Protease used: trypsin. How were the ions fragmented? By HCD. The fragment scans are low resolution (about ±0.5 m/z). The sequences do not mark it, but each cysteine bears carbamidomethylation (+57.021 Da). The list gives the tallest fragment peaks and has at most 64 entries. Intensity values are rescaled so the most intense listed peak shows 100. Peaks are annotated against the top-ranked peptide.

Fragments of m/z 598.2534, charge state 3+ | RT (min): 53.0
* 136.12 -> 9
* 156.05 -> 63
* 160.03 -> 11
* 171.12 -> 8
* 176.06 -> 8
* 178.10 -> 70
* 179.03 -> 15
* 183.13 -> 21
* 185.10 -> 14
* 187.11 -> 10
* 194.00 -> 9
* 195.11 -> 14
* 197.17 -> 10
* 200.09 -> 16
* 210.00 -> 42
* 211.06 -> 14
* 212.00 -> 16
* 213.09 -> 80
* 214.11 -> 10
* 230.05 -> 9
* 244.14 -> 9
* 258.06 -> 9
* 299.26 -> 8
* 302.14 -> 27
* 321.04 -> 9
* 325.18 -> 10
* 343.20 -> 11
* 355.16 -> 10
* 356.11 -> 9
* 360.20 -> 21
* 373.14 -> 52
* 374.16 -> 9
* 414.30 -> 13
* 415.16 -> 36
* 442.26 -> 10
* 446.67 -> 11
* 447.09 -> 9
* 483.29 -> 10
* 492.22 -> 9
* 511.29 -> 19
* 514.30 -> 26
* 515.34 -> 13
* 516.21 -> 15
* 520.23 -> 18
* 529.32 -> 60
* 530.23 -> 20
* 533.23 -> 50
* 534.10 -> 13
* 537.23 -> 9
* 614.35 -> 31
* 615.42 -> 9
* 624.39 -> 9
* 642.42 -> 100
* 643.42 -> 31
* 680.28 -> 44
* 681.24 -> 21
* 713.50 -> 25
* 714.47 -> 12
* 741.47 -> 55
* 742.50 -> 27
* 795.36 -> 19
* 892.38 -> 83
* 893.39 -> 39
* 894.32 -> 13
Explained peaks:
156.05 y1 +H
213.09 y2 +G
373.14 y3 +C
187.11 y3++
533.23 y4 +C
680.28 y5 +F
795.36 y6 +D
892.38 y7 +P
446.67 y7++
343.20 b3 +KVD
414.30 b4 +A
529.32 b5 +D
642.42 b6 +L
741.47 b7 +V
195.11 y2-H2O
355.16 y3-H2O
511.29 b5-H2O
624.39 b6-H2O
374.16 y3 iso1
530.23 b5 iso1
534.10 y4 iso1
643.42 b6 iso1
681.24 y5 iso1
742.50 b7 iso1
893.39 y7 iso1
Leading candidate: KVDADLVCPDFCCGH
Chance of being right: 0.99
Next best: n/a
PTMs: only the fixed ones
Chemical formula: C74H113N21O25S3
Theoretical neutral mass: 1791.7379 Da
Precursor error: +0.3 ppm
Explained intensity: 58%
Bond coverage: 12 of 14
Precursor neutral mass: 1791.738 Da
Termini: one end was not made by the enzyme
Order taken from the database: K1-D3